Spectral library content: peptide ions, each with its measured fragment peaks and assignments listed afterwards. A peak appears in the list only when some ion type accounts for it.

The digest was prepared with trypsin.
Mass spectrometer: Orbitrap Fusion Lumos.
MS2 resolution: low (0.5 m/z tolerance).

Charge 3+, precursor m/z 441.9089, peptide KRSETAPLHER
> 175.1 6 y1
> 221.2 12 y3^2
> 304.2 10 y2
> 326.4 61 y5^2
> 328.3 14 b6-H2O^2
> 337.3 12 b6^2
> 376.8 8 b7-H2O^2
> 385.8 21 b7^2
> 436.0 21 precursor-H2O^3
> 501.3 9 b4
> 554.3 40 y4
> 555.2 5 y4 13C
> 584.3 13 b5-H2O
> 585.4 3 b5-H2O 13C
> 602.4 10 b5
> 651.4 100 y5
> 656.4 11 b6-NH3
> 673.4 58 b6
> 722.4 8 y6
> 883.6 9 b8
Match confidence: very strong

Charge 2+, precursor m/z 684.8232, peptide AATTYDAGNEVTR
> 175.1 4 y1
> 226.1 3 b3-H2O
> 244.2 5 b3
> 276.2 4 y2
> 327.2 12 b4-H2O
> 375.3 4 y3
> 480.4 2 a5
> 504.3 7 y4
> 563.4 3 y10^2
> 618.4 8 y5
> 675.5 46 y6
> 746.4 50 y7
> 843.5 5 y8-H2O
> 861.4 100 y8
> 1007.5 3 y9-NH3
> 1024.5 91 y9
> 1107.6 3 y10-H2O
> 1125.6 45 y10
> 1208.7 2 y11-H2O
> 1226.6 16 y11
Match confidence: very strong

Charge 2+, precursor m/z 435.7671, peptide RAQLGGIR
> 157.1 8 y1-H2O
> 158.1 18 y1-NH3
> 175.2 55 y1
> 271.2 9 y2-NH3
> 345.3 10 y3
> 356.3 10 b3
> 402.4 21 y4
> 469.3 17 b4
> 515.4 20 y5
> 526.4 18 b5
> 566.3 30 b6-NH3
> 583.4 82 b6
> 643.4 34 y6
> 668.5 98 a7
> 679.4 19 b7-NH3
> 696.4 75 b7
> 714.4 100 y7
Match confidence: very strong

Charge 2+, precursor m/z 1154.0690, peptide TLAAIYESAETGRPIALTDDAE
> 187.2 5 a2
> 215.2 5 b2
> 286.2 14 b3
> 339.3 5 b4-H2O
> 340.3 9 b4-NH3
> 357.3 15 b4
> 452.4 6 b5-H2O
> 470.3 8 b5
> 550.4 4 y5
> 615.5 4 b6-H2O
> 633.5 3 b6
> 663.5 4 y6
> 744.6 3 b7-H2O
> 944.6 9 y9
> 1100.7 9 y10
> 1157.7 25 y11
> 1240.8 12 y12-H2O
> 1258.8 38 y12
> 1335.9 7 a13
> 1345.9 4 b13-H2O
> 1363.8 37 b13
> 1369.8 9 y13-H2O
> 1387.8 33 y13
> 1458.8 33 y14
> 1527.8 12 y15-H2O
> 1545.9 85 y15
> 1573.9 16 b15
> 1645.0 17 b16
> 1656.9 13 y16-H2O
> 1674.9 48 y16
> 1730.0 17 a17
> 1758.0 16 b17
> 1819.9 11 y17-H2O
> 1837.9 100 y17
> 1859.1 3 b18
> 1933.0 3 y18-H2O
> 1951.0 21 y18
Match confidence: very strong